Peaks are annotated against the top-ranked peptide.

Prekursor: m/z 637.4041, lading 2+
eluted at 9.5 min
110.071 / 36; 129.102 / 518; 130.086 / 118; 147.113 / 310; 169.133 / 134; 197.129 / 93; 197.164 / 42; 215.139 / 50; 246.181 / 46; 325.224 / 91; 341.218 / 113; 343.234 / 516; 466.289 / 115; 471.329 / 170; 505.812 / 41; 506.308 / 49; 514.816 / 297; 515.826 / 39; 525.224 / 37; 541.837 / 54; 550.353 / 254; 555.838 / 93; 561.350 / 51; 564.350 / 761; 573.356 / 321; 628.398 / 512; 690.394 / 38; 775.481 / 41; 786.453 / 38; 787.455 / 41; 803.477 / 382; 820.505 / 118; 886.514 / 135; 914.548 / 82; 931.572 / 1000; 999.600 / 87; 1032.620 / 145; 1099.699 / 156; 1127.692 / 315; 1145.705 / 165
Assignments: 147.113 y1, 246.181 y2, 343.234 y3, 471.329 y4, 1032.620 y8, 1145.705 y9, 573.356 y9²⁺, 561.350 b4, 803.477 b6, 931.572 b7, 466.289 b7²⁺, 514.816 b8²⁺, 1127.692 b9, 564.350 b9²⁺, 129.102 y1-H2O, 130.086 y1-NH3, 325.224 y3-H2O, 786.453 b6-NH3, 914.548 b7-NH3, 505.812 b8-H2O²⁺, 506.308 b8-NH3²⁺, 555.838 b9-NH3²⁺, 775.481 a6, 1099.699 a9, 628.398 precursor-H2O²⁺, 169.133 int. PV-CO, 197.129 int. PV
Peptide call: KIYRLEKPVK (confidence 99%)
Chemical formula: C60H104N16O14
Monoisotopic mass: 1272.7918 Da
Error: +1.5 ppm
Bond coverage: 7 of 9
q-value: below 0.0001
Protein: Glycoside hydrolase family 57 (Amuc_1868, B2UN71)
Residues: 317-326
Species: Akkermansia muciniphila
Residues whose order the peaks leave open: Y3-R4, L5-E6

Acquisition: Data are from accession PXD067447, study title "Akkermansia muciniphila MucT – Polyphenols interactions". This one is from Akkermansia muciniphila ATCC BAA-835. Conditions of this sample: strain: MucT (ATCC BAA-835); material: cells; medium: basal medium; treatment: vehicle control; time: 21 h. Cleaved with trypsin. Data were collected with HCD fragmentation on Orbitrap Exploris 480.